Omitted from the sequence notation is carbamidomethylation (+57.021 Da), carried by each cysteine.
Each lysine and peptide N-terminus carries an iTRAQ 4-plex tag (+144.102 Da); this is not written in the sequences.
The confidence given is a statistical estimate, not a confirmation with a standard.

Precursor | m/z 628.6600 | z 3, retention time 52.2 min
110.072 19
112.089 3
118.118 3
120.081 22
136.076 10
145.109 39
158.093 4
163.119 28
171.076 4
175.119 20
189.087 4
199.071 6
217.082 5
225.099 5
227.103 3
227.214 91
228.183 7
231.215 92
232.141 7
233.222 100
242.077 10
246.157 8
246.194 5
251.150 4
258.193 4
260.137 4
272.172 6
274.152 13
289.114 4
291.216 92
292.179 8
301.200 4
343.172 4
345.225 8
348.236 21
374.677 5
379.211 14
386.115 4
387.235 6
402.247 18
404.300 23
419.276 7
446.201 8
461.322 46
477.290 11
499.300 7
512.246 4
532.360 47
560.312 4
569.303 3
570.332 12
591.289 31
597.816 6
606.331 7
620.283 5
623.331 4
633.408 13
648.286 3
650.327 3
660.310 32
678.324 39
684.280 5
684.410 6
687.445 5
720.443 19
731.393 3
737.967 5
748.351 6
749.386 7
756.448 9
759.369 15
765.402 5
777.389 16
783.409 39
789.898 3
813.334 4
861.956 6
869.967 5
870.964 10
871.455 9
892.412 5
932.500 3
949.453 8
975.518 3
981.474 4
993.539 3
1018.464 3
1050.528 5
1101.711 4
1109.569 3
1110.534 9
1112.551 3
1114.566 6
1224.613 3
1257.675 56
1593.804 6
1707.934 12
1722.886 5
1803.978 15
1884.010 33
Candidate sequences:
- FSPDSVNGSESTAGLK, 0.99
Theoretical neutral mass: 1882.9516 Da | Bonds covered: 12 of 15 | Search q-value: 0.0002 | Observed mass: 1882.958 Da
Ions assigned: 291.216 y1, 404.300 y2, 461.322 y3, 532.360 y4, 633.408 y5, 720.443 y6, 993.539 y9, 292.179 b1, 379.211 b2, 591.289 b4, 678.324 b5, 777.389 b6, 975.518 y9-H2O, 660.310 b5-H2O, 1018.464 b9-NH3, 650.327 a5, 120.081 imm F, 145.109 whole tag

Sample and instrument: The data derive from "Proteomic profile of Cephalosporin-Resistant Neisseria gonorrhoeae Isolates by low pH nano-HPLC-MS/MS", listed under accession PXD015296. Sample organism: Neisseria gonorrhoeae. The study compares the whole-cell proteomes of three extended-spectrum cephalosporin-resistant Neisseria gonorrhoeae clinical isolates with the susceptible reference strain ATCC 49226 to explore resistance mechanisms. All four strains were labelled with iTRAQ 4plex, mixed, and fractionated by high-pH reversed-phase chromatography before low-pH nano-LC-MS/MS. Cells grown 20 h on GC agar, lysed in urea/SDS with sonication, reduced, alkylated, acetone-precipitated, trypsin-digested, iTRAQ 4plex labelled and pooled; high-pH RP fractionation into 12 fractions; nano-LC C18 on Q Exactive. Recorded for this sample: material: cells; medium: GC agar; time: 20 h growth; extract: whole-cell lysate, tryptic peptides; itraq channels: reference strain ATCC 49226 (114) and three cephalosporin-resistant clinical isolates (115, 116, 117). Peptides were generated by digestion with trypsin. Acquired on Q Exactive.